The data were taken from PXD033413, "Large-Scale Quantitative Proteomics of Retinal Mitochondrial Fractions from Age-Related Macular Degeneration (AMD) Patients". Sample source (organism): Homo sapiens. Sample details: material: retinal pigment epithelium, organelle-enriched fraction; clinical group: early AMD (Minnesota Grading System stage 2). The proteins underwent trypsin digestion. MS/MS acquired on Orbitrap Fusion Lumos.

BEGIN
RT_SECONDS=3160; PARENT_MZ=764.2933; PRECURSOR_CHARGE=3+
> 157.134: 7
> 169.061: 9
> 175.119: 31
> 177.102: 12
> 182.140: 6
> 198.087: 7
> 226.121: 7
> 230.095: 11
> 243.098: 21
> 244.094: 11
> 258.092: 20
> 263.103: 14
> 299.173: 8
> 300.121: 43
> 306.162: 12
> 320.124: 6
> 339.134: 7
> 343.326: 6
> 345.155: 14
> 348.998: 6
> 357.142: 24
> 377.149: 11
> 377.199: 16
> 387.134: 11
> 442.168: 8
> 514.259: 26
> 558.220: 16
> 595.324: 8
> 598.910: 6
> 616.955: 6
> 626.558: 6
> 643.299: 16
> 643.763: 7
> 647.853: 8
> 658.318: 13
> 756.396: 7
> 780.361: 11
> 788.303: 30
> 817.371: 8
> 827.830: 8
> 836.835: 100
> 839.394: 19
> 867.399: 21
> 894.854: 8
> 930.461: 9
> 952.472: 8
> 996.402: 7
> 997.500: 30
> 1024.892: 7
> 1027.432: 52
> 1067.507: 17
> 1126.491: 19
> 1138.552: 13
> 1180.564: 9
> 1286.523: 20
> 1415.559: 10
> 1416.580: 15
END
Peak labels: 175.119 y1 +R, 306.162 y2 +M, 377.199 y3 +A, 514.259 y4 +H, 643.299 y5 +E, 780.361 y6 +H, 867.399 y7 +S, 1027.432 y8 +C[+57.0215], 1126.491 y9 +V, 1286.523 y10 +C[+57.0215], 643.763 y10++, 1415.559 y11 +E, 788.303 y12++ +C[+57.0215], 836.835 y13++ +P, 996.402 y16++ +GFD, 1024.892 y17++ +G, 243.098 b2 +[+42.0106]-AE, 300.121 b3 +G, 357.142 b4 +G, 827.830 y13-H2O++, 339.134 b4-H2O, 230.095 internal-PC[+57.0215]-CO, 244.094 internal-EGG, 258.092 internal-PC[+57.0215], 263.103 internal-FD, 320.124 internal-GFD, 377.149 internal-GGFD, 387.134 internal-PC[+57.0215]E
Top candidate: [+42.0106]-AEGGFDPC[+57.0215]EC[+57.0215]VC[+57.0215]SHEHAMR (confident)
Modified residues: acetylation on the N-terminus, carbamidomethylation on C8, carbamidomethylation on C10 and carbamidomethylation on C12
Precursor error: -3.5 ppm
Backbone bonds with an ion: 16 of 18
Taxon: Homo sapiens
Residues whose order the peaks leave open: A1-E2, F5-D6